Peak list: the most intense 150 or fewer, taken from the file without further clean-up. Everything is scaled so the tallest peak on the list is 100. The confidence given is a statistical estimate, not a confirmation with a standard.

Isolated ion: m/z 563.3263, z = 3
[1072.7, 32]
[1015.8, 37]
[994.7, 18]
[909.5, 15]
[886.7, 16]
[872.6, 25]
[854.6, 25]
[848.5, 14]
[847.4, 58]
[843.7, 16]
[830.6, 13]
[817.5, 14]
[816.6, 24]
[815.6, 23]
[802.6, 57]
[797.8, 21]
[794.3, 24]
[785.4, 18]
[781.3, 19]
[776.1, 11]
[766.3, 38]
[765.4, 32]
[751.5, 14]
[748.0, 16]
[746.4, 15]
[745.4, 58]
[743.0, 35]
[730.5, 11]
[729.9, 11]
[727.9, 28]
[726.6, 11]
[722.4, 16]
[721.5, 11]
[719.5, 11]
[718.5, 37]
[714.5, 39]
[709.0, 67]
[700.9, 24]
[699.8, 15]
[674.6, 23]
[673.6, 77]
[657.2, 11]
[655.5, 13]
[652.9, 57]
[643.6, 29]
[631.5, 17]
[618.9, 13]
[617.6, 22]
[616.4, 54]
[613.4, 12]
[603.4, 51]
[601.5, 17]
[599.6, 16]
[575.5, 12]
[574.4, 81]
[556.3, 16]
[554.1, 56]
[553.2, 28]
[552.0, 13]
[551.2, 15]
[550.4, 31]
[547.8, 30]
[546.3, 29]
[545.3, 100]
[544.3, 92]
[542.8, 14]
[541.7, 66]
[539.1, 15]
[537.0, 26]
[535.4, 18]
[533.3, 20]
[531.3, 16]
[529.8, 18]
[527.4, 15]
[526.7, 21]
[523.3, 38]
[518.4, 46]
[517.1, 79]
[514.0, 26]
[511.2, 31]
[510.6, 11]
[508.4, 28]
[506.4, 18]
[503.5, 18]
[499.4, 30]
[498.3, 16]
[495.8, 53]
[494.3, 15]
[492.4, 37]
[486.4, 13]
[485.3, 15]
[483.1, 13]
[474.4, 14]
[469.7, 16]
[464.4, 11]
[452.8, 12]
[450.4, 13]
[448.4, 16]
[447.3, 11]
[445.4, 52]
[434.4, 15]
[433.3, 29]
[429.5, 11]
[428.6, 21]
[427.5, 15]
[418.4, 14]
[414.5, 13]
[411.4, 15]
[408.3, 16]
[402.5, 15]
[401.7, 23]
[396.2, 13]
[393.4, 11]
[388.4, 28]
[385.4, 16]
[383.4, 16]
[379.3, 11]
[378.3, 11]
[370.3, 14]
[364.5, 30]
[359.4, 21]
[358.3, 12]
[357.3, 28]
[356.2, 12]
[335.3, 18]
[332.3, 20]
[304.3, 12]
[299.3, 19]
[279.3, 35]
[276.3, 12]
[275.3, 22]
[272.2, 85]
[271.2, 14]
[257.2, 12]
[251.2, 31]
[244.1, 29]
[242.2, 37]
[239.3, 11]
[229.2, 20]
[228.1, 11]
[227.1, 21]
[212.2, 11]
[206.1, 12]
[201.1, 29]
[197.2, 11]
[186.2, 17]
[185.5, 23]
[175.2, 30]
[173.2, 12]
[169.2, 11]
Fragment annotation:
| m/z | ion |
|---|---|
| 275.3 | y2 +KK |
| 616.4 | y5 +VEL |
| 745.4 | y6 +E |
| 816.6 | y7 +A |
| 531.3 | y10++ +SGT |
| 652.9 | y12++ +K(cam)G |
| 709.0 | y13++ +I |
| 765.4 | y14++ +L |
| 272.2 | b3 +TGL |
| 385.4 | b4 +I |
| 714.5 | b7 +K(cam)GS |
| 872.6 | b9 +GT |
| 537.0 | b11++ +AE |
| 257.2 | y2-H2O |
| 370.3 | y3-H2O |
| 617.6 | y5 13C |
| 746.4 | y6 13C |
| 817.5 | y7 13C |
Proposed peptide: TGLIK(cam)GSGTAEVELKK (25%) or TGLIKGSGTAEVELK(cam)K (20%) or TGLIKGSGTAEVELKK(cam) (10%) or TGLIKGSGTAEVE(cam)LKK (10%) or anything else (35%)
Localization is not certain.
Measured neutral mass: 1686.957 Da

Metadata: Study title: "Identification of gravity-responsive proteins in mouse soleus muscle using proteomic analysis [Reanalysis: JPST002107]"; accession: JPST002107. The origin of the sample is Mus musculus. Sample conditions: strain: C57BL/6J; material: soleus muscle; treatment: spaceflight. Digestion was done with trypsin. The spectra were recorded on LTQ Orbitrap Elite. Low-resolution MS/MS; allow 0.5 m/z on fragment masses.